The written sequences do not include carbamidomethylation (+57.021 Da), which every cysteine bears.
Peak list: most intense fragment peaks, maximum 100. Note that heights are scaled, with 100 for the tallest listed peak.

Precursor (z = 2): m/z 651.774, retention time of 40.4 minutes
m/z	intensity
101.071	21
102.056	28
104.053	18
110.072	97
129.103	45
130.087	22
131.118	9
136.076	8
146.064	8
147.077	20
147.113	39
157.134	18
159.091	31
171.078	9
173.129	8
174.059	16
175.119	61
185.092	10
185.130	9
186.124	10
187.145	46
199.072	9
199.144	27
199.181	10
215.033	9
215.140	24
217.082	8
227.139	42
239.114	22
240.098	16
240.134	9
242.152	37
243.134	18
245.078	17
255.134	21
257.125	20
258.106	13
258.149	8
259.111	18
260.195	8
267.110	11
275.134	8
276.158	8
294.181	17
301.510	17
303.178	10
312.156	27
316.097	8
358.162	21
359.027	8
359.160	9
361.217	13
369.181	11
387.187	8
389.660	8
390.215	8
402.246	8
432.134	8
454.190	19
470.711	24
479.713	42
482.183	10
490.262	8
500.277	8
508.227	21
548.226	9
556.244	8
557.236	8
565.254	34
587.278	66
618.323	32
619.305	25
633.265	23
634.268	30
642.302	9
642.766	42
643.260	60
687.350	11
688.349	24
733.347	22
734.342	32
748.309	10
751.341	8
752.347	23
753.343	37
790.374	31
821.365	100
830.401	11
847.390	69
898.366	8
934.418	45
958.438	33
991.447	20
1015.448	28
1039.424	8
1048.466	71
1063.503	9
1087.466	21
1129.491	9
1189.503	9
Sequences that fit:
1) (ac)-MNGHSDEESVR - 99%
Modified residues: acetylation on the N-terminus; Chemical formula: C50H79N17O22S; Theoretical neutral mass: 1301.5306 Da; Intensity explained: 32%; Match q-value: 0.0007; Precursor neutral mass: 1301.533 Da; Residues whose order the peaks leave open: S9-V10
Assigned peaks:
* 175.119 = y1
* 361.217 = y3
* 490.262 = y4
* 619.305 = y5
* 734.342 = y6
* 821.365 = y7
* 479.713 = y8²⁺
* 1015.448 = y9
* 508.227 = y9²⁺
* 1129.491 = y10
* 565.254 = y10²⁺
* 174.059 = b1
* 482.183 = b4
* 359.160 = y6-NH3²⁺
* 470.711 = y8-H2O²⁺
* 556.244 = y10-H2O²⁺
* 146.064 = a1
* 454.190 = a4
* 642.766 = precursor-H2O²⁺
* 643.260 = precursor-NH3²⁺
* 102.056 = immonium E
* 104.053 = immonium M
* 110.072 = immonium H

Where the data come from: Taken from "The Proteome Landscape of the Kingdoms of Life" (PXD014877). The protease used was trypsin. Instrument and fragmentation method: Q Exactive, HCD.